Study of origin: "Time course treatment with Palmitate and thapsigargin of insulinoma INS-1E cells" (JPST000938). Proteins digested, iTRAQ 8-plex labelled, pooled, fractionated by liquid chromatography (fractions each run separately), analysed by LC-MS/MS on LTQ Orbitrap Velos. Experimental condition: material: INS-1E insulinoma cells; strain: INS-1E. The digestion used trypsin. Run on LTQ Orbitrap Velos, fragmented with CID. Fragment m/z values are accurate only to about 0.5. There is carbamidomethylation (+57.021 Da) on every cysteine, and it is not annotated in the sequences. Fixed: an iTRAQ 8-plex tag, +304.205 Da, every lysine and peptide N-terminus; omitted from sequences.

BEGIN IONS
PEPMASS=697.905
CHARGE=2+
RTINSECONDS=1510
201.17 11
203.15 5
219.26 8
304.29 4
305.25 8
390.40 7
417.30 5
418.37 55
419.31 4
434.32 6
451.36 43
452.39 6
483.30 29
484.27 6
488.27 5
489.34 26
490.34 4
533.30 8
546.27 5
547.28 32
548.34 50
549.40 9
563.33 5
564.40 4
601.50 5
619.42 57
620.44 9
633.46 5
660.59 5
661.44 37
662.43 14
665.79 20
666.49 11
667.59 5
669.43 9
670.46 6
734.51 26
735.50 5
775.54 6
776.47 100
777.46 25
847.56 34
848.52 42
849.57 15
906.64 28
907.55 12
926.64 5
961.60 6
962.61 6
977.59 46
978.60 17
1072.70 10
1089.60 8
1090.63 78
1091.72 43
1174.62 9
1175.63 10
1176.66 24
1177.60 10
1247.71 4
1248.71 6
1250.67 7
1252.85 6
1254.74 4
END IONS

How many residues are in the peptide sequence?
8 residues.

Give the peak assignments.
390.40: a1+
418.37: b1+
419.31: b1+ isotope
434.32: y1-NH3+
451.36: y1+
452.39: y1+ isotope
489.34: b2+ or y7++
548.34: y2+
549.40: y2+ isotope
601.50: y3-H2O+
619.42: y3+
620.44: y3+ isotope
633.46: a4+
661.44: b4+
662.43: b4+ isotope
734.51: y4+
735.50: y4+ isotope
776.47: b5+
777.46: b5+ isotope
847.56: b6+
849.57: y5+
906.64: y6+
907.55: y6+ isotope
926.64: b7-H2O+
977.59: y7+
978.60: y7+ isotope

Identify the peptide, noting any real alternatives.
LAGDDAPK
Reliability: 99%